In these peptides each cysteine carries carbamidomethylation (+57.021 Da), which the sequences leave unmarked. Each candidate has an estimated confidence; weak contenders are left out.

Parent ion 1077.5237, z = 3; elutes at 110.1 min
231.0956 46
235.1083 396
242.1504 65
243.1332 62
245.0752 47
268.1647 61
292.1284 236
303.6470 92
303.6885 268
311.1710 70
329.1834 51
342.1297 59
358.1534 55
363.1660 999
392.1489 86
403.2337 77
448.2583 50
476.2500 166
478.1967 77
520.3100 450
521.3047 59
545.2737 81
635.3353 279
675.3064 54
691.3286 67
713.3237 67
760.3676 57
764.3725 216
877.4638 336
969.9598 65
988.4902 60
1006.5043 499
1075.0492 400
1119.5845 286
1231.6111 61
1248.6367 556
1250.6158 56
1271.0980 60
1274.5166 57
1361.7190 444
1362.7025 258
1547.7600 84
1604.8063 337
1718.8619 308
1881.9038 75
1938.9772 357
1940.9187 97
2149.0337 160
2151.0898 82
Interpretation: AYQISQFDEPIGYNGWIEIELEDGSTKK
Reliability: confident, 99%
Mass error: +1.2 ppm
Backbone bonds with an ion: 17 of 27
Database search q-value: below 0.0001
Protein match: Aspartyl/glutamyl-tRNA(Asn/Gln) amidotransferase subunit B (gatB, Q8DSG6)
Species: Streptococcus mutans
Measured neutral mass: 3229.549 Da
Fragment ions:
231.0956 46 ?
235.1083 396 b2
242.1504 65 QI internal
243.1332 62 IE internal
245.0752 47 DE internal
268.1647 61 PIG internal
292.1284 236 YQ internal
303.6470 92 ?
303.6885 268 ?
311.1710 70 QIS-H2O internal
329.1834 51 QIS internal
342.1297 59 DEP internal
358.1534 55 NGW internal
363.1660 999 b3
392.1489 86 ?
403.2337 77 ?
448.2583 50 a4
476.2500 166 b4
478.1967 77 SQFD internal
520.3100 450 y5
521.3047 59 ?
545.2737 81 b5-H2O
635.3353 279 y6
675.3064 54 ?
691.3286 67 b6
713.3237 67 ?
760.3676 57 ?
764.3725 216 y7
877.4638 336 y8
969.9598 65 y17++
988.4902 60 y9-H2O
1006.5043 499 y9
1075.0492 400 y19++
1119.5845 286 y10
1231.6111 61 y11-NH3
1248.6367 556 y11
1250.6158 56 ?
1271.0980 60 ?
1274.5166 57 ?
1361.7190 444 y12
1362.7025 258 ?
1547.7600 84 ?
1604.8063 337 y14
1718.8619 308 y15
1881.9038 75 y16
1938.9772 357 y17
1940.9187 97 ?
2149.0337 160 ?
2151.0898 82 ?

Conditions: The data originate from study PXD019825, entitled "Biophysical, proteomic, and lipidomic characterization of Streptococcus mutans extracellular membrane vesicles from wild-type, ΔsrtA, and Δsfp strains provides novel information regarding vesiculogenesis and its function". The biological material was derived from Streptococcus mutans serotype C. Sample details: material: cytoplasmic membrane; medium: Terleckyj defined medium; genotype: wild type. The digest was prepared with trypsin. The mass spectrometer used for acquisition was Q Exactive HF.